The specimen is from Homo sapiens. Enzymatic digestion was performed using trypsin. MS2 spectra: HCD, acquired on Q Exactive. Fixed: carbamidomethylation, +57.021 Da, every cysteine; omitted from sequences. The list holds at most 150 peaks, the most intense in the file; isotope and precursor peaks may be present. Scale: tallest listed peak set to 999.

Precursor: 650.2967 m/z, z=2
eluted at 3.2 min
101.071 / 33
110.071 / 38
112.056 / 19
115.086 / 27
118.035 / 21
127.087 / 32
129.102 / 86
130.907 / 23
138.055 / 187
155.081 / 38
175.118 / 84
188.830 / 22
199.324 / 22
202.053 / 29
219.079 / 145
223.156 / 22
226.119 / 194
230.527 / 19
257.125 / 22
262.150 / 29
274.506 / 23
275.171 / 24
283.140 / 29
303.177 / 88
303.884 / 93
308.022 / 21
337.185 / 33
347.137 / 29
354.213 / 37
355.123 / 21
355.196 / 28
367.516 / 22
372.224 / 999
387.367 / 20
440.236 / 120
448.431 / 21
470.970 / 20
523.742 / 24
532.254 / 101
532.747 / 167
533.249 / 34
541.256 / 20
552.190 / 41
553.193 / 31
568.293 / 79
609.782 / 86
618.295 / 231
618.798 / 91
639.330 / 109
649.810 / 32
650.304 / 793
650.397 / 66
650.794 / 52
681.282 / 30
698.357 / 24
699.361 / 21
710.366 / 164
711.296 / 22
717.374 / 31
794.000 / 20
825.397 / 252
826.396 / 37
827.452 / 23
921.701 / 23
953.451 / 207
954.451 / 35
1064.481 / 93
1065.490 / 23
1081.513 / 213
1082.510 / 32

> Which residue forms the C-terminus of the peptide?
Arginine (R).

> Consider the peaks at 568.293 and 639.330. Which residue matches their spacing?
Gap of 71.037 observed, consistent with residue mass 71.037 for alanine (A).

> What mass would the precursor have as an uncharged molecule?
M = (m/z − 1.00728) × 2 = 1298.579 Da.

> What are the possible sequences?
#1 AM[Oxidation]QQDAAQHGAR: 0.99

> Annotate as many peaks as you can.
175.12 is y(1), 303.18 is y(3), 440.24 is y(4), 568.29 is y(5), 639.33 is y(6), 710.37 is y(7), 825.40 is y(8), 953.45 is y(9), 1081.51 is y(10), 541.26 is y(10)(2+), 219.08 is b(2), 347.14 is b(3), 1064.48 is y(10)-NH3, 532.25 is y(10)-H2O(2+), 532.75 is y(10)-NH3(2+), 155.08 is b(2)-CH4SO, 283.14 is b(3)-CH4SO, 618.30 is prec-CH4SO(2+), 257.13 is internal-QQ, 101.07 is immonium Q, 110.07 is immonium H, 533.25 is y(10)-NH3(2+) 13C, 618.80 is prec-CH4SO(2+) 13C, 826.40 is y(8) 13C, 954.45 is y(9) 13C, 1065.49 is y(10)-NH3 13C, 1082.51 is y(10) 13C

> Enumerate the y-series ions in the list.
y1, y3, y4, y5, y6, y7, y8, y9 and y10.

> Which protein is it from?
Myosin light chain kinase 3 (MYLK3, Q32MK0), residues 99 to 110.

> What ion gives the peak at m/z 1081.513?
You are looking at y(10) at m/z 1081.513, which corresponds to the last 10 residues (QQDAAQHGAR), charge 1+.